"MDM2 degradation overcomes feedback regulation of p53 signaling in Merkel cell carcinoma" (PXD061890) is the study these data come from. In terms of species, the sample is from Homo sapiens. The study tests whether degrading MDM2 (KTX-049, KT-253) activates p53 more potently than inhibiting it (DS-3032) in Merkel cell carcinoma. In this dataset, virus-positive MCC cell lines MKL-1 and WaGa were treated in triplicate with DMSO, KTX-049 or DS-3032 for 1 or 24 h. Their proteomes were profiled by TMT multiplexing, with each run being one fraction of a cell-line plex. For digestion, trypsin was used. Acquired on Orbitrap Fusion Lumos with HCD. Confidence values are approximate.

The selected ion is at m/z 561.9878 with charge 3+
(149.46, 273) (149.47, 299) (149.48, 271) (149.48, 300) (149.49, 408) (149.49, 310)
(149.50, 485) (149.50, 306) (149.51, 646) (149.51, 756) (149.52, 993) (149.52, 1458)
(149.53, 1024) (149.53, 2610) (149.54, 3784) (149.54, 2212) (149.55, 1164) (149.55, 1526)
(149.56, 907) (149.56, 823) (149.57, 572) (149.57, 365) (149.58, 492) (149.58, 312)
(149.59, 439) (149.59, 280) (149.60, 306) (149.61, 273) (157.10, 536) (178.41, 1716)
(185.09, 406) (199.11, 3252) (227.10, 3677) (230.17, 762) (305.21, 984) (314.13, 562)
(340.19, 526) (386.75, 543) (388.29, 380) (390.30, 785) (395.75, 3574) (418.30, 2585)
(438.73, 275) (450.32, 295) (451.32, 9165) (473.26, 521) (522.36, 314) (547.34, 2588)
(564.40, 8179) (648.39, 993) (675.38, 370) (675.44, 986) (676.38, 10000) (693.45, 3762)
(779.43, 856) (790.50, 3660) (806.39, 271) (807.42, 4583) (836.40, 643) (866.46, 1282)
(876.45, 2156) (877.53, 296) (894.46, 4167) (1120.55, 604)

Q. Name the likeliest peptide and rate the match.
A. (tmtpro)-IEEMSPELK(tmtpro), high, 99%

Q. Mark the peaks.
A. {"y1 +K(tmtpro)": 451.32, "y2 +L": 564.40, "y3 +E": 693.45, "y4 +P": 790.50, "y4^2": 395.75, "y5 +S": 877.53, "b1 +(tmtpro)-I": 418.30, "b2 +E": 547.34, "b3 +E": 676.38, "b4 +M": 807.42, "b5 +S": 894.46, "b7 +PE": 1120.55, "y3-H2O": 675.44, "y4-H2O^2": 386.75, "b5-H2O": 876.45, "a1": 390.30, "a3": 648.39, "a4": 779.43, "a5": 866.46, "int(SP-CO)": 157.10, "int(SP)": 185.09, "int(PE-CO)": 199.11, "int(PE)": 227.10, "int(SPE)": 314.13, "int(PEL)": 340.19, "cleaved tag": 305.21}

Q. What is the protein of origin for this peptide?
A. Ubiquitin carboxyl-terminal hydrolase 34 (USP34, Q70CQ2), residues 1990 to 1998.

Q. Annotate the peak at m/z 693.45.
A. m/z 693.45, ion y3, the last 3 residues (ELK), charge 1+.

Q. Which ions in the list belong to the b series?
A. b1, b2, b3, b4, b5 and b7.

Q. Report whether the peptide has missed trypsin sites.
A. Zero missed sites.